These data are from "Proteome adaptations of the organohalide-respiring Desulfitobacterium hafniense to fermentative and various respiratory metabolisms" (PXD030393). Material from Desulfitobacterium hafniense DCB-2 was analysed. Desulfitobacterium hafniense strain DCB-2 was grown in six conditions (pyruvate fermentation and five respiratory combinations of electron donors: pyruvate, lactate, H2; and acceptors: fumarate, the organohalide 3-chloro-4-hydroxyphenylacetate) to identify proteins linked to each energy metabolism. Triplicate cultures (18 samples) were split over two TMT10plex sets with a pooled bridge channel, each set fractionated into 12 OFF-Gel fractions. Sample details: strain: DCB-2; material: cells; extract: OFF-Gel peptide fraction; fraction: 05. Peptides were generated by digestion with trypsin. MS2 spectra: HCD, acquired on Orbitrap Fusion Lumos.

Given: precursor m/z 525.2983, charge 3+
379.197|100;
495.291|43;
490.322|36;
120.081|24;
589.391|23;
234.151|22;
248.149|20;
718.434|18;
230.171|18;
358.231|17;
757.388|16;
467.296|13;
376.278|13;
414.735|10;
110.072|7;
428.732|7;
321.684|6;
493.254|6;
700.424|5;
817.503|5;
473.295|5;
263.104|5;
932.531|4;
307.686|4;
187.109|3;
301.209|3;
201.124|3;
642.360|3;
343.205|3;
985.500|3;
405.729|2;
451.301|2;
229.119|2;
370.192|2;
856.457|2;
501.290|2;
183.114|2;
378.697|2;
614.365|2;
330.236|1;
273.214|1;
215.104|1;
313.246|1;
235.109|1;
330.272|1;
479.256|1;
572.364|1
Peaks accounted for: 376.28 = y1 +K[+229.1629] | 490.32 = y2 +N | 589.39 = y3 +V | 718.43 = y4 +E | 817.50 = y5 +V | 932.53 = y6 +D | 301.21 = b1 +[+229.1629]-A | 358.23 = b2 +G | 495.29 = b3 +H | 248.15 = b3^2 | 642.36 = b4 +F | 321.68 = b4^2 | 757.39 = b5 +D | 379.20 = b5^2 | 856.46 = b6 +V | 428.73 = b6^2 | 985.50 = b7 +E | 493.25 = b7^2 | 473.30 = y2-NH3 | 572.36 = y3-NH3 | 700.42 = y4-H2O | 370.19 = b5-H2O^2 | 273.21 = a1 | 330.24 = a2 | 467.30 = a3 | 614.37 = a4 | 187.11 = DV-CO internal | 201.12 = VE-CO internal | 215.10 = DV internal | 229.12 = VE internal | 235.11 = FD-CO internal | 263.10 = FD internal | 110.07 = imm(H) | 120.08 = imm(F) | 230.17 = tag ion
Sequence: [+229.1629]-AGHFDVEVNK[+229.1629] 99%
Mods: a TMT 6/10/11-plex tag on the N-terminus and a TMT 6/10/11-plex tag on K10 | Theoretical neutral mass: 1572.8666 Da | Backbone bonds with an ion: 9 of 9 | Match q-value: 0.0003 | Source protein: Adenosylhomocysteinase (ahcY, B8G010) | Precursor neutral mass: 1572.873 Da | Peptide ends: one end was not made by the enzyme | Residues the ladder does not order: none